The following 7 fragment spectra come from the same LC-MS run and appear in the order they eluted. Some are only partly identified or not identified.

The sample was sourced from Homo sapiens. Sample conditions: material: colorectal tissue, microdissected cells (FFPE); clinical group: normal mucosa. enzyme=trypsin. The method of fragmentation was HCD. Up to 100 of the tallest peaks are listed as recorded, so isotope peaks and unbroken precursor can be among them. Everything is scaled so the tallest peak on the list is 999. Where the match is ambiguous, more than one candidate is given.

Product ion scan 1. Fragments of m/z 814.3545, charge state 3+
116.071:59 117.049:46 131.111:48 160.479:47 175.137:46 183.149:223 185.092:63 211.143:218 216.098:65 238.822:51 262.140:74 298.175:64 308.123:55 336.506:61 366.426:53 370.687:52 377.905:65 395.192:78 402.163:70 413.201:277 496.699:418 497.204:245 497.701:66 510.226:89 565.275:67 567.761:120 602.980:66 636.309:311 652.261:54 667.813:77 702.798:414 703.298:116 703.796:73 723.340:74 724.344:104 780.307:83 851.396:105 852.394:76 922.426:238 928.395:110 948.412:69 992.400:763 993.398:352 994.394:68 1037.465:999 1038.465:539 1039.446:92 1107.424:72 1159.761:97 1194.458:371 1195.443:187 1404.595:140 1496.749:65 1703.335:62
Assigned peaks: 262.140 (y2); 652.261 (y5); 780.307 (y6); 992.400 (y8); 496.699 (y8++); 1107.424 (y9); 1194.458 (y10); 1404.595 (y12); 702.798 (y12++); 565.275 (b5); 636.309 (b6); 723.340 (b7); 851.396 (b8); 922.426 (b9); 1037.465 (b10); 567.761 (b11++); 667.813 (b13++); 928.395 (y8-CH4SO); 510.226 (b10-H2O++); 183.149 (int PL-CO); 211.143 (int PL); 216.098 (int SQ); 298.175 (int PLS); 402.163 (int SQAD); 413.201 (int DPLS); 497.204 (y8++ isotope); 703.298 (y12++ isotope); 703.796 (y12++ 2nd isotope); 852.394 (b8 isotope); 993.398 (y8 isotope); 994.394 (y8 2nd isotope); 1038.465 (b10 isotope)
Candidate sequences:
* SRSFSASQADPLSDPDQM[Oxidation]NEDK (prob. 99%)
Taxon: Homo sapiens

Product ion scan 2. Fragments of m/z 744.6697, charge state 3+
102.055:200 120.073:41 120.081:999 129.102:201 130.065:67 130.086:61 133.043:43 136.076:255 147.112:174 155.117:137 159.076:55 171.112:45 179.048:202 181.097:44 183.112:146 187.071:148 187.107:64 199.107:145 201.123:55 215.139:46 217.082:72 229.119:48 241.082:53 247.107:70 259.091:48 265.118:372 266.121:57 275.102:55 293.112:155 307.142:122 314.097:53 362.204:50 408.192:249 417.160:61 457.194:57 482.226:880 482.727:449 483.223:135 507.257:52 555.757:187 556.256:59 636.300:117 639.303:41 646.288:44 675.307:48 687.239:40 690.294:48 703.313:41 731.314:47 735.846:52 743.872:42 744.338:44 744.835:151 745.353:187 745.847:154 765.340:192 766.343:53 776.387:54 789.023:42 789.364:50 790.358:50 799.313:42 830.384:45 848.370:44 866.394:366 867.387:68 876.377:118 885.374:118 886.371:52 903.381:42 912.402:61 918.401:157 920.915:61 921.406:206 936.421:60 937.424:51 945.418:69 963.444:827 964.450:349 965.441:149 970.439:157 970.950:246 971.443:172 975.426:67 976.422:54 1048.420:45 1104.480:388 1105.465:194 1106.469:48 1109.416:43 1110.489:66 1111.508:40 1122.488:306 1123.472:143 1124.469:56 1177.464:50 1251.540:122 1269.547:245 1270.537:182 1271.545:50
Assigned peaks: 147.112 (y1); 307.142 (y2); 408.192 (y3); 507.257 (y4); 636.300 (y5); 765.340 (y6); 866.394 (y7); 963.444 (y8); 482.226 (y8++); 555.757 (y9++); 920.915 (y15++); 970.439 (y16++); 293.112 (b2); 936.421 (b7); 1122.488 (b9); 1269.547 (b10); 129.102 (y1-H2O); 130.086 (y1-NH3); 848.370 (y7-H2O); 945.418 (y8-H2O); 912.402 (y15-NH3++); 275.102 (b2-H2O); 690.294 (b5-H2O); 918.401 (b7-H2O); 975.426 (b8-H2O); 1104.480 (b9-H2O); 1105.465 (b9-NH3); 1251.540 (b10-H2O); 102.055 (a1); 265.118 (a2); 159.076 (int EG-CO); 171.112 (int PT-CO); 181.097 (int PT-H2O); 183.112 (int VT-H2O); 187.071 (int EG); 199.107 (int PT); 201.123 (int VT); 229.119 (int VE); 241.082 (int EE-H2O); 259.091 (int EE); 457.194 (int PTEE); 556.256 (int PTEEV); 120.081 (immonium F); 133.043 (immonium C(cam)); 136.076 (immonium Y); 266.121 (a2 isotope); 482.727 (y8++ isotope); 766.343 (y6 isotope); 937.424 (b7 isotope); 964.450 (y8 isotope); 976.422 (b8-H2O isotope); 1106.469 (b9-NH3 isotope)
Candidate sequences:
* EYVC[Carbamidomethyl]RVEGEFPTEEVTC[Carbamidomethyl]K (prob. 99%)
Taxon: Homo sapiens

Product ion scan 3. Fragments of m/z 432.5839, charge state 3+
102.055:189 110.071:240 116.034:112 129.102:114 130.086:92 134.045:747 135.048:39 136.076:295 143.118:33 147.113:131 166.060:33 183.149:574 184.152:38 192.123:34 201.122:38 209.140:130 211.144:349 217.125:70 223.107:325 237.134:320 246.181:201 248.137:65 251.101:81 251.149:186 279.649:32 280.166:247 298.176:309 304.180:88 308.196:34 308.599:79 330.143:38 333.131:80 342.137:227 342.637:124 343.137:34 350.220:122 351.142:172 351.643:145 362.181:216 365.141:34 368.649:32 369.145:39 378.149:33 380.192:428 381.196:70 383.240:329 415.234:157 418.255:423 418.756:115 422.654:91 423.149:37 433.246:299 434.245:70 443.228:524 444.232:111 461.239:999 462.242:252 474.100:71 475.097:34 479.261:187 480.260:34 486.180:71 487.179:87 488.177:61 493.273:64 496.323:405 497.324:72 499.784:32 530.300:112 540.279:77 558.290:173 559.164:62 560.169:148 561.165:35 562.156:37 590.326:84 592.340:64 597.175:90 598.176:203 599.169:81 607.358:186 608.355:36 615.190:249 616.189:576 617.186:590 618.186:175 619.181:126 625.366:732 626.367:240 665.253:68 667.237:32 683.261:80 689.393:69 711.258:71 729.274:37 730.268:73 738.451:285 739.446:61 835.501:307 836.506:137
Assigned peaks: 147.113 (y1); 246.181 (y2); 383.240 (y3); 192.123 (y3++); 496.323 (y4); 625.366 (y5); 738.451 (y6); 835.501 (y7); 418.255 (y7++); 499.784 (y8++); 211.144 (b2); 298.176 (b3); 461.239 (b4); 558.290 (b5); 129.102 (y1-H2O); 130.086 (y1-NH3); 607.358 (y5-H2O); 304.180 (y5-H2O++); 280.166 (b3-H2O); 443.228 (b4-H2O); 540.279 (b5-H2O); 183.149 (a2); 433.246 (a4); 530.300 (a5); 201.122 (int LS); 209.140 (int HV-CO); 223.107 (int SY-CO); 237.134 (int HV); 251.101 (int SY); 251.149 (int IH); 350.220 (int IHV); 362.181 (int EIH-H2O); 380.192 (int EIH); 479.261 (int EIHV); 493.273 (int LEIH); 590.326 (int PLEIH); 689.393 (int PLEIHV); 102.055 (immonium E); 110.071 (immonium H); 136.076 (immonium Y); 184.152 (a2 isotope); 381.196 (int EIH isotope); 418.756 (y7++ isotope); 444.232 (b4-H2O isotope); 462.242 (b4 isotope); 497.324 (y4 isotope); 626.367 (y5 isotope); 836.506 (y7 isotope)
Candidate sequences:
* PLSYPLEIHVK (prob. 99%)
Taxon: Homo sapiens

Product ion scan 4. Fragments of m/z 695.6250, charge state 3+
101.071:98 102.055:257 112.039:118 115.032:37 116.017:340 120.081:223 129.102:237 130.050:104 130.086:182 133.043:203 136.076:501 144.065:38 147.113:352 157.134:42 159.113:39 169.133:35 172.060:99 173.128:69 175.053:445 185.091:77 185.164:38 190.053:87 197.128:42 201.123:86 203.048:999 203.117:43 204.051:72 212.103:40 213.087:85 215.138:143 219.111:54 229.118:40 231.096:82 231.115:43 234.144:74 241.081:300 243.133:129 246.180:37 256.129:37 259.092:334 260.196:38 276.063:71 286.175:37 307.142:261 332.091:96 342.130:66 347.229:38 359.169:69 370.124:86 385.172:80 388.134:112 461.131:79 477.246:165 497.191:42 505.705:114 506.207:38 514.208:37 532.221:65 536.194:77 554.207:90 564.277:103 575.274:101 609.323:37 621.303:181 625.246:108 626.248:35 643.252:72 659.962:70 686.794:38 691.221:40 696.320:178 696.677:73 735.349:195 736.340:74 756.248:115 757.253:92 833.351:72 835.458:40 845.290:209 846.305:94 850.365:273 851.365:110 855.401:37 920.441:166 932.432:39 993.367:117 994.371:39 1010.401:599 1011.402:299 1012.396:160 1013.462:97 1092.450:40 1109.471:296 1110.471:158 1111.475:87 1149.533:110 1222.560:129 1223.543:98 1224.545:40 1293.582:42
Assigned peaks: 147.113 (y1); 307.142 (y2); 477.246 (y4); 564.277 (y5); 621.303 (y6); 735.349 (y7); 850.365 (y8); 1010.401 (y9); 505.705 (y9++); 1109.471 (y10); 1222.560 (y11); 1293.582 (y12); 203.048 (b1); 332.091 (b2); 461.131 (b3); 691.221 (b5); 129.102 (y1-H2O); 130.086 (y1-NH3); 359.169 (y7-H2O++); 833.351 (y8-NH3); 993.367 (y9-NH3); 497.191 (y9-NH3++); 1092.450 (y10-NH3); 845.290 (b7-H2O); 175.053 (a1); 213.087 (int ET-H2O); 231.096 (int ET); 241.081 (int EE-H2O); 259.092 (int EE); 276.063 (int C[Carbamidomethyl]D); 286.175 (int TAL); 370.124 (int EEE-H2O); 388.134 (int EEE); 102.055 (immonium E); 133.043 (immonium C(cam)); 204.051 (b1 isotope); 506.207 (y9++ isotope); 851.365 (y8 isotope); 994.371 (y9-NH3 isotope); 1011.402 (y9 isotope); 1110.471 (y10 isotope); 1111.475 (y10 2nd isotope)
Candidate sequences:
* [Acetyl]-C[Carbamidomethyl]EEETTALVC[Carbamidomethyl]DNGSGLC[Carbamidomethyl]K (prob. 99%)
Taxon: Homo sapiens

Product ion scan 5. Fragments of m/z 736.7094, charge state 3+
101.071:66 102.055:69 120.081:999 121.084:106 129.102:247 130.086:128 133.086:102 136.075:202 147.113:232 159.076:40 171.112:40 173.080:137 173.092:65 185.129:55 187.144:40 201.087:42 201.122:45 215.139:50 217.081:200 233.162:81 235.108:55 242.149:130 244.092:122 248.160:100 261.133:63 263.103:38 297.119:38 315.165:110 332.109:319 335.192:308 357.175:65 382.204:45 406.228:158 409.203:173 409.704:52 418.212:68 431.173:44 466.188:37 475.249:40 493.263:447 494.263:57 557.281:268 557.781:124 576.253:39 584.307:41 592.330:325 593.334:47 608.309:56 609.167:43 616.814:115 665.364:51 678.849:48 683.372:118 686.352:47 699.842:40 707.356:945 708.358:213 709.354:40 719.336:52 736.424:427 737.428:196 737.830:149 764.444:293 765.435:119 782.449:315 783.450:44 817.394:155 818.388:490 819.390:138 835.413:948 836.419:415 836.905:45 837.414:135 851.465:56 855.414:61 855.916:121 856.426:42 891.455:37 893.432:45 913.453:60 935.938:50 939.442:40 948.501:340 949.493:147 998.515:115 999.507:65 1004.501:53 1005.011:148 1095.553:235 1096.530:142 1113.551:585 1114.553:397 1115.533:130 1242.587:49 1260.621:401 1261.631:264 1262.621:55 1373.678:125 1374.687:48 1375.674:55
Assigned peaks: 147.113 (y1); 248.160 (y2); 335.192 (y3); 406.228 (y4); 493.263 (y5); 592.330 (y6); 707.356 (y7); 835.413 (y8); 418.212 (y8++); 948.501 (y9); 1095.553 (y10); 201.087 (b2); 584.307 (b5); 683.372 (b6); 782.449 (b7); 998.515 (b9); 1113.551 (b10); 557.281 (b10++); 1260.621 (b11); 129.102 (y1-H2O); 130.086 (y1-NH3); 475.249 (y5-H2O); 817.394 (y8-H2O); 818.388 (y8-NH3); 409.203 (y8-H2O++); 297.119 (b3-H2O); 665.364 (b6-H2O); 764.444 (b7-H2O); 765.435 (b7-NH3); 851.465 (b8-H2O); 1096.530 (b10-NH3); 678.849 (b12-NH3++); 893.432 (b16-NH3++); 102.055 (a1); 173.092 (a2); 159.076 (int SA); 217.081 (int SE); 235.108 (int DF-CO); 242.149 (int LQ); 244.092 (int QD); 263.103 (int DF); 332.109 (int SED); 357.175 (int LQD); 431.173 (int VSED); 101.071 (immonium Q); 120.081 (immonium F); 121.084 (immonium F isotope); 409.704 (y8-H2O++ isotope); 494.263 (y5 isotope); 557.781 (b10++ isotope); 593.334 (y6 isotope); 708.358 (y7 isotope); 783.450 (b7 isotope); 819.390 (y8-NH3 isotope); 836.419 (y8 isotope); 837.414 (y8 2nd isotope); 1114.553 (b10 isotope); 1261.631 (b11 isotope)
Candidate sequences:
* EANIRVVSEDFLQDVSASTK (prob. 99%)
Taxon: Homo sapiens

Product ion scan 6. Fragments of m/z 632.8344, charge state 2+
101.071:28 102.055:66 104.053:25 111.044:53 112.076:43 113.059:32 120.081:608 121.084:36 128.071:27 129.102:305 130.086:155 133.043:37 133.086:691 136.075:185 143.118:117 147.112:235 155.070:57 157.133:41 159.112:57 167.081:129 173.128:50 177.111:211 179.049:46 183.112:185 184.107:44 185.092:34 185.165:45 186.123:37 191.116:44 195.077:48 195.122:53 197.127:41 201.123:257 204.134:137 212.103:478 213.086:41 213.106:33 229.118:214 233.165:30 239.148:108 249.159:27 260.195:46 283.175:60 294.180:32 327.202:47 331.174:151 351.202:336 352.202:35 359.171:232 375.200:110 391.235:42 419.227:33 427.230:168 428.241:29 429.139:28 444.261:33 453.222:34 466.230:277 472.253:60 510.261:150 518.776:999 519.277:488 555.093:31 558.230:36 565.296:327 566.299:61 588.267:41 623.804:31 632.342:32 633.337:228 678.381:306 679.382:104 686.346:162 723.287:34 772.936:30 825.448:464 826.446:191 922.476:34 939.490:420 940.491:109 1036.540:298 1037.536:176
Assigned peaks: 147.112 (y1); 204.134 (y2); 351.202 (y3); 466.230 (y4); 565.296 (y5); 678.381 (y6); 825.448 (y7); 939.490 (y8); 1036.540 (y9); 518.776 (y9++); 229.118 (b2); 129.102 (y1-H2O); 130.086 (y1-NH3); 186.123 (y2-H2O); 510.261 (y9-NH3++); 201.123 (a2); 184.107 (int PN-CO); 185.092 (int N[Deamidated]P-CO); 212.103 (int PN); 213.086 (int N[Deamidated]P); 359.171 (int PNF); 375.200 (int NFL); 472.253 (int PNFL); 686.346 (int PNFLVD); 120.081 (immonium F); 121.084 (immonium F isotope); 213.106 (int PN isotope); 352.202 (y3 isotope); 519.277 (y9++ isotope); 566.299 (y5 isotope); 679.382 (y6 isotope); 826.446 (y7 isotope); 940.491 (y8 isotope); 1037.536 (y9 isotope)
Candidate sequences:
* LN[Deamidated]PNFLVDFGK (prob. 99%)
Taxon: Homo sapiens

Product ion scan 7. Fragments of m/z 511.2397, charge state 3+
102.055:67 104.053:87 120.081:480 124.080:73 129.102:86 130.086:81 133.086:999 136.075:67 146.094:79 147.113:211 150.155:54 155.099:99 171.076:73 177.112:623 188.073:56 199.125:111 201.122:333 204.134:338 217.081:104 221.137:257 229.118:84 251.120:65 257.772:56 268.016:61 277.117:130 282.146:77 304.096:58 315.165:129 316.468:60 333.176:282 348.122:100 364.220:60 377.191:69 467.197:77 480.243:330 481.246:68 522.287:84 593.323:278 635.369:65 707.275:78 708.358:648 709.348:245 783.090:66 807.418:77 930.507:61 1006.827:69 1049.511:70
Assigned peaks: 147.113 (y1); 204.134 (y2); 333.176 (y3); 480.243 (y4); 593.323 (y5); 708.358 (y6); 807.418 (y7); 217.081 (b2); 348.122 (b3); 129.102 (y1-H2O); 130.086 (y1-NH3); 315.165 (y3-H2O); 707.275 (b6-H2O); 201.122 (int TV); 229.118 (int DL); 277.117 (int FQ[Deamidated]); 102.055 (immonium E); 104.053 (immonium M); 120.081 (immonium F); 481.246 (y4 isotope)
Candidate sequences:
* TDMFQ[Deamidated]TVDLFEGK (prob. 75%)
* TDMFQTVDLFEGK selected as M+1 (prob. 25%)
Taxon: Homo sapiens